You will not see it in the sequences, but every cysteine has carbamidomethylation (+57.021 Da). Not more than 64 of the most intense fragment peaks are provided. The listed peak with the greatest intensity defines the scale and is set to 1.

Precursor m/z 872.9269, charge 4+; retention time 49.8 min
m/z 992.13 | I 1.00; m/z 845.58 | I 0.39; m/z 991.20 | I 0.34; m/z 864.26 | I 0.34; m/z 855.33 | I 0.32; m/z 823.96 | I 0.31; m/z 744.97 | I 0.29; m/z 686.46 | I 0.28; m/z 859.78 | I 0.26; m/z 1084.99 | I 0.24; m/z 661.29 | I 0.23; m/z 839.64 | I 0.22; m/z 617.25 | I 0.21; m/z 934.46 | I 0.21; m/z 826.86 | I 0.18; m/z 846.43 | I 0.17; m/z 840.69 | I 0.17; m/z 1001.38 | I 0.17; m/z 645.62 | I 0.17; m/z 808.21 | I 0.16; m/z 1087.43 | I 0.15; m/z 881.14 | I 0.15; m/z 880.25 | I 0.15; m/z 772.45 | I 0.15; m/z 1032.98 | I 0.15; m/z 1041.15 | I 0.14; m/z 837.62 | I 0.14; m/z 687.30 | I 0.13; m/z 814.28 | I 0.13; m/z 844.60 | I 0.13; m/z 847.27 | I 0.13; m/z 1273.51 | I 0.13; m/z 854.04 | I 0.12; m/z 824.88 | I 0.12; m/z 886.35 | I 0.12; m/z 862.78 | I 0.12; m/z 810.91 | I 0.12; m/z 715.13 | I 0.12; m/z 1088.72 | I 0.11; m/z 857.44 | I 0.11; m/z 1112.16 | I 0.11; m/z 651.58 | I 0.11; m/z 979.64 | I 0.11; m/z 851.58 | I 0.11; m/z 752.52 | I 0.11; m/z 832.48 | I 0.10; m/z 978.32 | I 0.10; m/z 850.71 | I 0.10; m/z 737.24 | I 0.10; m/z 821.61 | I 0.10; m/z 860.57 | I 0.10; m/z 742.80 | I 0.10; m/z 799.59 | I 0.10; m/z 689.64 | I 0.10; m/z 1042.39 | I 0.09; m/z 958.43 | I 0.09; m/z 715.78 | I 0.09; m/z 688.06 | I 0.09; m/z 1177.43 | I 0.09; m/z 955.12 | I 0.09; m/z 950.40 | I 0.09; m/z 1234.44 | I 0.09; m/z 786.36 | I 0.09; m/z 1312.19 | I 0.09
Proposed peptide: IPSTVDSNYQQSSVNQPVNAMSSQAANARPTPK picked at isotope +1
ID confidence: 60%
Competing matches: IPSTVDSNYQQSSVN(deam)QPVNAMSSQAANARPTPK, 10%
Peak assignments (best match):
934.46,y18^2+
991.20,y19^2+
1041.15,y20^2+
814.28,b8

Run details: The proteins underwent trypsin digestion. Fragment ions were generated by CID. Low-resolution MS/MS; allow 0.5 m/z on fragment masses.